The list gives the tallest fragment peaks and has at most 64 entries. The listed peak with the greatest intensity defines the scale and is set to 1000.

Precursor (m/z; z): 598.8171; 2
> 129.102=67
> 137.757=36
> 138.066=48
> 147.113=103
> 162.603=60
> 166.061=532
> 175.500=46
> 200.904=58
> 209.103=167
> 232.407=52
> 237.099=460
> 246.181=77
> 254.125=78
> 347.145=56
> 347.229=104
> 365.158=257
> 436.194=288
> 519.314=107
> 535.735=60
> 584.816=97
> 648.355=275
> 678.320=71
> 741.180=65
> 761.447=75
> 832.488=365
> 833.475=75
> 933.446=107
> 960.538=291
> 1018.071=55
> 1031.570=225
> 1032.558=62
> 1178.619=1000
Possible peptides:
1) (fo)-HAQAIETATVK (prob. 90%)
Modifications: formylation on the N-terminus | Formula: C51H85N15O18 | Monoisotopic mass: 1195.6197 Da | Precursor error: -0.0 ppm | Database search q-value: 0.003 | Order not shown by the fragments: T7-A8
Fragment matches: y1+ = 147.113, y2+ = 246.181, y3+ = 347.229, y5+ = 519.314, y6+ = 648.355, y7+ = 761.447, y8+ = 832.488, y9+ = 960.538, y10+ = 1031.570, b1+ = 166.061, b2+ = 237.099, b3+ = 365.158, b4+ = 436.194, b6+ = 678.320, y1-H2O+ = 129.102, b3-H2O+ = 347.145, b9-H2O+ = 933.446, a1+ = 138.066, a2+ = 209.103

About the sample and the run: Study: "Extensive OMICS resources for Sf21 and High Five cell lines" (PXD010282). The study's record names Spodoptera frugiperda and Trichoplusia ni. The sample: strain: High Five; material: cells; extract: tryptic peptides, high pH reversed-phase prefractionated; method: MaxQuant Andromeda peak list, HCD FTMS. The sample was digested using trypsin. The peak lists were processed by MaxQuant, which moves fragments of known charge to their 1+ m/z.